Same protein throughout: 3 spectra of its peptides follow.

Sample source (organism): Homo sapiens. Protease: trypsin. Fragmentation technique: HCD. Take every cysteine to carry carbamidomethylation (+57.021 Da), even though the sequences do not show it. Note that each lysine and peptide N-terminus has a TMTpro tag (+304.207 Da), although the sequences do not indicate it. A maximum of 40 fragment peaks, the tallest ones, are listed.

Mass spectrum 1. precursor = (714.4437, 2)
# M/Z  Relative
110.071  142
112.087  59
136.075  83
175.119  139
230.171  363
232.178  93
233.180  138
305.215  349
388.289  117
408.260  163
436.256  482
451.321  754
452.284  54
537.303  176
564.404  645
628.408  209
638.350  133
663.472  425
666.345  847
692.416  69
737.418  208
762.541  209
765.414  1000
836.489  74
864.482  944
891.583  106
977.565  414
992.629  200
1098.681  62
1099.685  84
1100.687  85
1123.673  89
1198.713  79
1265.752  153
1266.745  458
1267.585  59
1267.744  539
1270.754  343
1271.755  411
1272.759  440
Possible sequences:
* MTEVVLK 0.99
Assignments: 305.215 cleaved tag | 408.260 a1 | 436.256 b1 | 451.321 y1 | 537.303 b2 | 564.404 y2 | 638.350 a3 | 663.472 y3 | 666.345 b3 | 737.418 a4 | 762.541 y4 | 765.414 b4 | 836.489 a5 | 864.482 b5 | 891.583 y5 | 977.565 b6 | 992.629 y6

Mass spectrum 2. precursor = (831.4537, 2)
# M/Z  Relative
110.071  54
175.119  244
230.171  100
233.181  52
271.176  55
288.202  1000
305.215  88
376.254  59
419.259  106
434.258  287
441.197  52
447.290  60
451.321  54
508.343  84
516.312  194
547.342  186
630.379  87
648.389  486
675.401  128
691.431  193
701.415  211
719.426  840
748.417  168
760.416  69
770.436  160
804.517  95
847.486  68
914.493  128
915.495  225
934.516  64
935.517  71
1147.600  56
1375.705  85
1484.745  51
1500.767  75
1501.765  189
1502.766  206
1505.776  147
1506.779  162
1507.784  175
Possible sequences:
* NLTDVSPDLDIR 0.99
Assignments: 175.119 y1 | 271.176 y2-NH3 | 288.202 y2 | 305.215 cleaved tag | 419.259 b1 | 441.197 internal PDLD | 516.312 y4 | 748.417 b4 | 847.486 b5 | 914.493 y8 | 934.516 b6 | 935.517 b6 M+1

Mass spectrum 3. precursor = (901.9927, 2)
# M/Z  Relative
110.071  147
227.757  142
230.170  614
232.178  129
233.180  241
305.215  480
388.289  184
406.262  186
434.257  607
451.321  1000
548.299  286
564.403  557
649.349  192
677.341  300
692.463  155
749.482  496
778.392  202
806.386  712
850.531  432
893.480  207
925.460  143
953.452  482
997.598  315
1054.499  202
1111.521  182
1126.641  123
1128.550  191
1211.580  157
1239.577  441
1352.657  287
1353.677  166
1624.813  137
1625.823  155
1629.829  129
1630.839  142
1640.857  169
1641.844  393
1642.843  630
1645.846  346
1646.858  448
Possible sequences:
* ENEEFTGQLK 0.99
Assignments: 305.215 cleaved tag | 406.262 a1 | 434.257 b1 | 451.321 y1 | 548.299 b2 | 564.403 y2 | 649.349 a3 | 677.341 b3 | 692.463 y3 | 749.482 y4 | 778.392 a4 | 806.386 b4 | 850.531 y5 | 893.480 precursor-NH3^2 | 925.460 a5 | 953.452 b5 | 997.598 y6 | 1054.499 b6 | 1111.521 b7 | 1126.641 y7 | 1211.580 a8 | 1239.577 b8 | 1352.657 b9

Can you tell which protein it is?
Nesprin-2 (SYNE2, Q8WXH0).